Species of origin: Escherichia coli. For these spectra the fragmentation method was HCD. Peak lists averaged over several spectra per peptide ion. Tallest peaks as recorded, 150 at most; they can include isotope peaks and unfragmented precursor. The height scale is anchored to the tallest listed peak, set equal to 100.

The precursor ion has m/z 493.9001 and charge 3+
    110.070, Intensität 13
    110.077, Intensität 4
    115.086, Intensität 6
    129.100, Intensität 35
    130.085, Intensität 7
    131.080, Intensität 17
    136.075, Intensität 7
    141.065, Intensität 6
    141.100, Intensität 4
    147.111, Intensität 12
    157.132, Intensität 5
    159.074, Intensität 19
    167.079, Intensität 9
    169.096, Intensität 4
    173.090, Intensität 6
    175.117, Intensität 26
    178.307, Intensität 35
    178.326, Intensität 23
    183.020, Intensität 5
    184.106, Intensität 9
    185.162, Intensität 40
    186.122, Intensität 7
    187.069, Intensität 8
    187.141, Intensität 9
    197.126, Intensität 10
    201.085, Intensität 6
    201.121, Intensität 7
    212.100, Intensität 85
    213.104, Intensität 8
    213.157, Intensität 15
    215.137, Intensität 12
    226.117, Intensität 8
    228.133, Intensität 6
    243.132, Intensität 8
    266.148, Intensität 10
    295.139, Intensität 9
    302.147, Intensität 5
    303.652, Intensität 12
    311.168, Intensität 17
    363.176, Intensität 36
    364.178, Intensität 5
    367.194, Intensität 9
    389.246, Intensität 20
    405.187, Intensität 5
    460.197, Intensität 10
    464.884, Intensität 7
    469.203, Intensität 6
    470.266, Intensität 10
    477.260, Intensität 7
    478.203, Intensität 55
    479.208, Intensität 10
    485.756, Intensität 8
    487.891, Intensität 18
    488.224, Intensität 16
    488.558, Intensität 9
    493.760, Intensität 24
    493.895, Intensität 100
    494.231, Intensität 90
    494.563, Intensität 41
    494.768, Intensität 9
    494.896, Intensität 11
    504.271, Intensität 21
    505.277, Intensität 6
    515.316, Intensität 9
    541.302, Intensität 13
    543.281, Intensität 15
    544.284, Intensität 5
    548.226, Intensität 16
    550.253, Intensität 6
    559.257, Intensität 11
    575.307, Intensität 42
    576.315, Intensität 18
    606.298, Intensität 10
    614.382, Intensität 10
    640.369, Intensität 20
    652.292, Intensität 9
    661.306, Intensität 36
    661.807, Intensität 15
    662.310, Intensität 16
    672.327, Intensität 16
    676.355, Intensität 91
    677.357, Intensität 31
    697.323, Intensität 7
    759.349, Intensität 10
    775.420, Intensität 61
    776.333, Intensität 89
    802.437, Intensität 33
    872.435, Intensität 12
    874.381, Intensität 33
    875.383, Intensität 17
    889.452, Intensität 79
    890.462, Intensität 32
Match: SALRDESDKDGMR
Chance of being right: 0.99
Alternative assignments: n/a
Modifications: none
Elemental formula: C57H98N20O24S
Backbone bonds with an ion: 9 of 12
Protein: DNA gyrase subunit A (gyrA, P0AES4)
Labelled peaks: 493.895 = prec(3+) | 494.231 = prec(3+) 13C | 478.203 = y4 | 494.563 = prec(3+) 13C2 | 363.176 = y3 | 661.306 = y11(2+) | 874.381 = b8 | 175.117 = y1 | 159.074 = b2 | 487.891 = prec-18(3+) | 131.080 = a2 | 875.383 = b8 13C | 488.224 = prec-18(3+) 13C | 672.327 = b6 | 662.310 = y11(2+) 13C2 | 661.807 = y11(2+) 13C | 543.281 = b5 | 303.652 = y5(2+) | 559.257 = b10(2+) | 494.896 = prec(3+) 13C3 | 606.298 = y5 | 460.197 = y4-18 | 479.208 = y4 13C | 759.349 = b7 | 652.292 = y11-18(2+) | 488.558 = prec-18(3+) 13C2 | 295.139 = y5-17(2+) | 464.884 = y12(3+) | 550.253 = b10-18(2+) | 141.065 = b2-18 | 469.203 = y8(2+) | 544.284 = b5 13C | 364.178 = y3 13C